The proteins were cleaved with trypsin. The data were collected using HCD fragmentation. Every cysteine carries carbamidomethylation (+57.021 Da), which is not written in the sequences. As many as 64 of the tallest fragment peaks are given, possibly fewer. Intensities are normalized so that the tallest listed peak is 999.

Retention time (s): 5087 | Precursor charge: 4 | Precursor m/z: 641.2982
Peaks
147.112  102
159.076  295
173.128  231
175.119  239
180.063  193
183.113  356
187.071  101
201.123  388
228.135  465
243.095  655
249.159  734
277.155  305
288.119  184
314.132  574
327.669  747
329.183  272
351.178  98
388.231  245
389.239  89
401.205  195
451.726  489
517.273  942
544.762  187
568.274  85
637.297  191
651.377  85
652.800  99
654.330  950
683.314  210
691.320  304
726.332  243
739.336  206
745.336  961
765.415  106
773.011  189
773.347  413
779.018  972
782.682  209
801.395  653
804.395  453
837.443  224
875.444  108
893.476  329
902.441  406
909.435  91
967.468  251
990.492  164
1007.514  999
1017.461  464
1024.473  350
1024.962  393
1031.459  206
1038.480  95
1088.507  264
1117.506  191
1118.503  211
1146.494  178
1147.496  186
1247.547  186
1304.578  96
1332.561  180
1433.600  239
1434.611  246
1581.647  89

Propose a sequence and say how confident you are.
1. GAVTGETEDRIESEADTFHENVR | 99%

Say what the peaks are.
y20+++ 779.018
b8+ 745.336
y5+ 654.330
y4+ 517.273
y5++ 327.669
y6+ 801.395
y7++ 451.726
b3+ 228.135
y8+ 1017.461
b15++ 773.347
y7+ 902.441
int. VT 201.123
int. VT-H2O 183.113
y17++ 1024.473
int. TG 159.076
b4+ 329.183
y9+ 1088.507
y3+ 388.231
y18+++ 726.332
y1+ 175.119
int. VT-CO 173.128
y17+++ 683.314
y6++ 401.205
y5-NH3+ 637.297
y19++ 1117.506
y9++ 544.762
int. TGE 288.119
int. GE 187.071
y11++ 652.800
y11+ 1304.578
y15++ 909.435
y14+++ 568.274